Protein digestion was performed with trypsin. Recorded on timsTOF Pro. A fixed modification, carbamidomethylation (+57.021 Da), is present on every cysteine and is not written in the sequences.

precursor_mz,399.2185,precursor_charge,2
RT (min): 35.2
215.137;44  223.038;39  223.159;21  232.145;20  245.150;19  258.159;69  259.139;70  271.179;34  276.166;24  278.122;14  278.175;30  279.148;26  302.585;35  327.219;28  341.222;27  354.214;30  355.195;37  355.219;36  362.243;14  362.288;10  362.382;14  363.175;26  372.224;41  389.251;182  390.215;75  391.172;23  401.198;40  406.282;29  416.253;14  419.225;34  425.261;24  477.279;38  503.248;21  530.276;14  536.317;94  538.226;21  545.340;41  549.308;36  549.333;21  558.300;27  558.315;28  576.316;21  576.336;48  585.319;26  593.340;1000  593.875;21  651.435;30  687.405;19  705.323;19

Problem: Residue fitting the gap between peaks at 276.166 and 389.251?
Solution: Taking the difference yields 113.085, in agreement with leucine or isoleucine (L/I), residue mass 113.084.

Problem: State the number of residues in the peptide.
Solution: Number of residues: 7.

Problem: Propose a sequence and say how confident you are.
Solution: GFGFLTR (confidence 99%)

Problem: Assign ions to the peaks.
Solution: 276.166 = y2, 389.251 = y3, 536.317 = y4, 593.340 = y5, 258.159 = y2-H2O, 259.139 = y2-NH3, 372.224 = y3-NH3, 576.316 = y5-NH3, 391.172 = b4-H2O, 390.215 = parent-H2O²⁺, 215.137 = internal LT

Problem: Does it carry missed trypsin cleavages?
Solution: None.

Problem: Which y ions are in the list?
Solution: y2, y3, y4 and y5.

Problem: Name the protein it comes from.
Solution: Cold-shock family protein (BruAb1_1268, Q57CM8), residues 131 to 137.

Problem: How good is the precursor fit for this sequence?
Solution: The error is -0.9 ppm relative to the theoretical m/z of 399.2189.